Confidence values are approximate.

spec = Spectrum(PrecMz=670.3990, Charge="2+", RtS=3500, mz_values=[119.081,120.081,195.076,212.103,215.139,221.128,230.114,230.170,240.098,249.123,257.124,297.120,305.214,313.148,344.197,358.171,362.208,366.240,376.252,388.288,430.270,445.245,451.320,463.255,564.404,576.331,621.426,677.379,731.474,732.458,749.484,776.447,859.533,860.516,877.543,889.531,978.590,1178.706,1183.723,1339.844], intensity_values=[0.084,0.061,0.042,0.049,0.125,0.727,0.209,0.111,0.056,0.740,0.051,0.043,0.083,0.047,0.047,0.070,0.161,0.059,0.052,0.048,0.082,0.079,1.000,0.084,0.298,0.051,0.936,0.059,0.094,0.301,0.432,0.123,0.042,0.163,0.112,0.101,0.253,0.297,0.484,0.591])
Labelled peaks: 451.320 -> y(1), 564.404 -> y(2), 621.426 -> y(3), 749.484 -> y(4), 877.543 -> y(5), 978.590 -> y(6), 249.123 -> b(2), 362.208 -> b(3), 463.255 -> b(4), 731.474 -> y(4)-H2O, 732.458 -> y(4)-NH3, 860.516 -> y(5)-NH3, 344.197 -> b(3)-H2O, 445.245 -> b(4)-H2O, 221.128 -> a(2), 212.103 -> internal TQ-H2O, 215.139 -> internal IT, 230.114 -> internal TQ, 257.124 -> internal QQ, 358.171 -> internal TQQ, 120.081 -> imm F, 305.214 -> cleaved tag
Proposed peptide: TFITQQGIK(tmtpro) 0.99
PTMs: a TMTpro tag on K9
Molecular formula: C55[13C]7H103N13[15N]2O17
Calculated mass: 1338.7832 Da
Bonds covered: 7 of 8
From protein: AP-2 complex subunit mu (Ap2m1, P84092)
Protein positions: 131-139
Species: Rattus norvegicus

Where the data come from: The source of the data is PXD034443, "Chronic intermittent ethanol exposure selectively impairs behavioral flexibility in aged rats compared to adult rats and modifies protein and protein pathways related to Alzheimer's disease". organism=Rattus norvegicus. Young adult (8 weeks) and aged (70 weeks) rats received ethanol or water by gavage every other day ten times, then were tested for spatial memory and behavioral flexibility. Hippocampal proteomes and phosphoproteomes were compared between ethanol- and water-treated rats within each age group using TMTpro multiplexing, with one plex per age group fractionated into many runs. Sample details: material: hippocampus; time: young adult (8 weeks old at start); tmt mix: ethanol gavage and water gavage rats; fraction: 3. Proteolysis was carried out with trypsin. Instrument | Q Exactive HF.